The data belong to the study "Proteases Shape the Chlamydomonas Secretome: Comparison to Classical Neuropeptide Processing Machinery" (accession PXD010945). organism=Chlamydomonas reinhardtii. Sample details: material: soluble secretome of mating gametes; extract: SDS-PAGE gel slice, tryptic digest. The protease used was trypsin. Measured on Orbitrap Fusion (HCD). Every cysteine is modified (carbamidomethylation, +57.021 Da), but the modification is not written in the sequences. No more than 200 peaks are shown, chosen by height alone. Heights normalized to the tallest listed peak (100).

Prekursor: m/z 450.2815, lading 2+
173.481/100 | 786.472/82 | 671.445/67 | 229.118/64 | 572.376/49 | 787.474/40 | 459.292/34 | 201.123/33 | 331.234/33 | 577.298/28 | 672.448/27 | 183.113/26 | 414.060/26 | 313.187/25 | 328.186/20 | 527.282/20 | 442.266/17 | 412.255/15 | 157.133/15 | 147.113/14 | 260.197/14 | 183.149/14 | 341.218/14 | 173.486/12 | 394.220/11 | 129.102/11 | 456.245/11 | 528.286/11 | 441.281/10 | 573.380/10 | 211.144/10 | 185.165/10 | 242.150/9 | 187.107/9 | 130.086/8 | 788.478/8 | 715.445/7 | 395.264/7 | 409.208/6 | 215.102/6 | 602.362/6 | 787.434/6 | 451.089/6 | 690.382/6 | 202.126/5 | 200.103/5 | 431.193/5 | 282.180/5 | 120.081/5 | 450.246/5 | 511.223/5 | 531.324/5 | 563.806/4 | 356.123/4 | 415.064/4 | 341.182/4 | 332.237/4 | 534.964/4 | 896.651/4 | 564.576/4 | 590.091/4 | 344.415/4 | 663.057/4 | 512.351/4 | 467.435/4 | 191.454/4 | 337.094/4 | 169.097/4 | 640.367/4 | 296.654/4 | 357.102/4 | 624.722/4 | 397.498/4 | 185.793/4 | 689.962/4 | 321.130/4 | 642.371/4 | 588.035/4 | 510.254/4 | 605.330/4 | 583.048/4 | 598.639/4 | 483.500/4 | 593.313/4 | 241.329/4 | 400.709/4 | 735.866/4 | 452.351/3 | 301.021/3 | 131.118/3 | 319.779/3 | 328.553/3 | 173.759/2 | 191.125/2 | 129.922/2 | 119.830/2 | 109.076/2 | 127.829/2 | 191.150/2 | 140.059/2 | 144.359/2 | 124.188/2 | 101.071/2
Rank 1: IDVIQALK
Match probability: 99%
Chemical formula: C41H74N10O12
Monoisotopic mass: 898.5488 Da
Matched intensity: 56%
Backbone bonds with an ion: 7 of 7
Taxon: Chlamydomonas reinhardtii
Measured neutral mass: 898.548 Da
Order not fixed by the main ion series: none
Assignments:
ion	m/z
y7	786.472
y6	671.445
b2	229.118
y5	572.376
y7 isotope	787.474
y4	459.292
a2	201.123
y3	331.234
y6 isotope	672.448
IQA internal	313.187
b3	328.186
y4-NH3	442.266
VIQA internal	412.255
y1	147.113
y2	260.197
VIQ internal	341.218
y1-H2O	129.102
DVIQ internal	456.245
y4-H2O	441.281
y5 isotope	573.380
IQ internal	242.150
DV-CO internal	187.107
y1-NH3	130.086
y7 2nd isotope	788.478
DV internal	215.102
a2 isotope	202.126
QA internal	200.103
y3 isotope	332.237
b6	640.367
immonium Q	101.071
Further peaks fit a co-eluting peptide: IPLPAFDK [z=2] - b2 211.144, y3 409.208, y5 577.298, y6 690.382, y7 787.434